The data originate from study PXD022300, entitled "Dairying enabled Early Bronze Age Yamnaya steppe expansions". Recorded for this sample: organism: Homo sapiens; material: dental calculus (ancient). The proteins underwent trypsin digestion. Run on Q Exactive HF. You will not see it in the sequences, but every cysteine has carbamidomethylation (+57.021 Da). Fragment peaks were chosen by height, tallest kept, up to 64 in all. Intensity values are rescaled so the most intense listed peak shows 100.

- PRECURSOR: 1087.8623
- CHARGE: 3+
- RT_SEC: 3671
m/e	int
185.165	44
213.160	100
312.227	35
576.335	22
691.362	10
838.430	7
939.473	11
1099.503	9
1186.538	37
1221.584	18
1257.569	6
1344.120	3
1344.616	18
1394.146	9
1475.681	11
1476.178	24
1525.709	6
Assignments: b2 at 213.160; a2 at 185.165; y10 at 1186.538; b3 at 312.227; y26²⁺ iso1 at 1476.178; b5 at 576.335; y12 at 1344.616; y22²⁺ at 1221.584; y26²⁺ at 1475.681; y8 at 939.473; b6 at 691.362; y9 at 1099.503; y25²⁺ at 1394.146; y7 at 838.430; y11 at 1257.569
Sequence: VLVYTDEPLVSKDIETDSASCTFDSQLTK, probability 90%
Mods: only the fixed ones
Elemental formula: C141H225N33O53S
Monoisotopic mass: 3260.5646 Da
Explained intensity: 98%
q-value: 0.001
Precursor neutral mass: 3260.565 Da